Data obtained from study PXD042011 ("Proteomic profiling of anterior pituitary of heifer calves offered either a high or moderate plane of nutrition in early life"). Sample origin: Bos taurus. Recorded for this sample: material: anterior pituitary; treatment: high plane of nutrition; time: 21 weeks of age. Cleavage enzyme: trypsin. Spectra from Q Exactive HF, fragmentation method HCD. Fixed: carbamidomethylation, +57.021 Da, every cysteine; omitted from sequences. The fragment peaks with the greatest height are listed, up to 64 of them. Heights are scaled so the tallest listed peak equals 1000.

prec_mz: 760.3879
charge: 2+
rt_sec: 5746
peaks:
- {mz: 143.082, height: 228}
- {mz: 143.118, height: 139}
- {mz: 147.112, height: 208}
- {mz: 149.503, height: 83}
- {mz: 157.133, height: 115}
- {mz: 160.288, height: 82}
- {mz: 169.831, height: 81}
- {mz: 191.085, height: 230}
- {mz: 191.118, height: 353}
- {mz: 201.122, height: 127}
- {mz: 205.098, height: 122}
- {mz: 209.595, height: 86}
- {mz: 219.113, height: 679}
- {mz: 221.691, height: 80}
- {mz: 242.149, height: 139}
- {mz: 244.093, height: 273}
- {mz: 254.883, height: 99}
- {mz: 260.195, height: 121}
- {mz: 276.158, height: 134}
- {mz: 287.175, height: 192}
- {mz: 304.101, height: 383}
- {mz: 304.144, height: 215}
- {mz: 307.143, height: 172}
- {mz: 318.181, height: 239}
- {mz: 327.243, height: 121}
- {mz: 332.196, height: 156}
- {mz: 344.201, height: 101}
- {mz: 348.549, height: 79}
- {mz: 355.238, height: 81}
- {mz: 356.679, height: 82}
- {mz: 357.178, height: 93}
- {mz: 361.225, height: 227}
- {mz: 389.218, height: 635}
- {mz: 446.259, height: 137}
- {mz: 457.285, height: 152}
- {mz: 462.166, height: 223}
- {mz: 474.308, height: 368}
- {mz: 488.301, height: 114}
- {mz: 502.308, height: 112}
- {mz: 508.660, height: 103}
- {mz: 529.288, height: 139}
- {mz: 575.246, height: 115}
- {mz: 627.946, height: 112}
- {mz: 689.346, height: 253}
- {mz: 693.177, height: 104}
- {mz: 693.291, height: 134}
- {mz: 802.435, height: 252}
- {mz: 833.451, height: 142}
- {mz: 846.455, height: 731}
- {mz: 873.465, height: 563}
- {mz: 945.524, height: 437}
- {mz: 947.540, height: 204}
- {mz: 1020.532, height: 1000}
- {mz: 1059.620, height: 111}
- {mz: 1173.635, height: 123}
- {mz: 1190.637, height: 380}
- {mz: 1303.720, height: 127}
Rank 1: SMQDLVGSVDDLLK
Confidence: near certain, 99%
Chemical formula: C64H110N16O24S
Calculated monoisotopic mass: 1518.7600 Da
Matched intensity: 19%
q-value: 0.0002
Fragment ions:
* 147.112 = y1
* 191.085 = a2
* 260.195 = y2
* 462.166 = b4
* 488.301 = y4
* 575.246 = b5
* 846.455 = y8
* 945.524 = y9
* 1173.635 = y11